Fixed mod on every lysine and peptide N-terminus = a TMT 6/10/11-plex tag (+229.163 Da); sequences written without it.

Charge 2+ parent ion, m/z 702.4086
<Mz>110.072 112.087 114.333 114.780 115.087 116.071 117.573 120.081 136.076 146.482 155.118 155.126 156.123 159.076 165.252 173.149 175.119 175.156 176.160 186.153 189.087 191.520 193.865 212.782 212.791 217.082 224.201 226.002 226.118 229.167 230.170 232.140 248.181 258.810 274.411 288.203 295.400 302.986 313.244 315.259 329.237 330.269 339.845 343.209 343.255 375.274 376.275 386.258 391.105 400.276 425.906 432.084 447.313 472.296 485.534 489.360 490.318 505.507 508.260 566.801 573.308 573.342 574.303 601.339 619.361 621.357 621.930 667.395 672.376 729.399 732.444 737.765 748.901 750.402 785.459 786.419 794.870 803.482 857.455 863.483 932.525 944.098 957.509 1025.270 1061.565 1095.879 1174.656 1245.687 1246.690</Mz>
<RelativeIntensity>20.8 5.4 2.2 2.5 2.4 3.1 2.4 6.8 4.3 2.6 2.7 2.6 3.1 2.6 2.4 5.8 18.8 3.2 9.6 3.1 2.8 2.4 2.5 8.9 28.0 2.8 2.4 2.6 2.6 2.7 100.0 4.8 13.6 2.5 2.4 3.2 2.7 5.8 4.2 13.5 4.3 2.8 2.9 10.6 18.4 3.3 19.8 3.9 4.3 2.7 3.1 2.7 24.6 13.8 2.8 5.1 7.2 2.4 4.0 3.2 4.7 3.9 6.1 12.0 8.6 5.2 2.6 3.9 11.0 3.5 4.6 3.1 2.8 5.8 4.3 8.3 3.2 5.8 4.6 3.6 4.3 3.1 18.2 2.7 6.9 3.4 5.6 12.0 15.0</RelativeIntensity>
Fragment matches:
mz,ion
230.170,cleaved tag
376.275,y1
472.296,b2
573.342,a3
601.339,b3
619.361,y3
672.376,b4
732.444,y4
785.459,b5
803.482,y5
932.525,y6
Match: EIEALQDK
Confidence in the match: low, 60%
Other contenders: IEEALQDK - very low, 25%
The peaks leave doubt about the order of one residue pair.
Precursor neutral mass: 1402.803 Da

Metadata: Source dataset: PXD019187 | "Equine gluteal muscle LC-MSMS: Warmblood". Species: Equus caballus. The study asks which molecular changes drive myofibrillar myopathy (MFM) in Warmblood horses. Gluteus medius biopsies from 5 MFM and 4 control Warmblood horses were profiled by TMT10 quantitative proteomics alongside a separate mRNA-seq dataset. Sample conditions: strain: Warmblood; material: gluteus medius muscle; mixed groups: myofibrillar myopathy and control horses in one TMT10 set; extract: RIPA buffer protein extract, tryptic peptides. The proteins had been digested by trypsin. Instrument | Q Exactive HF.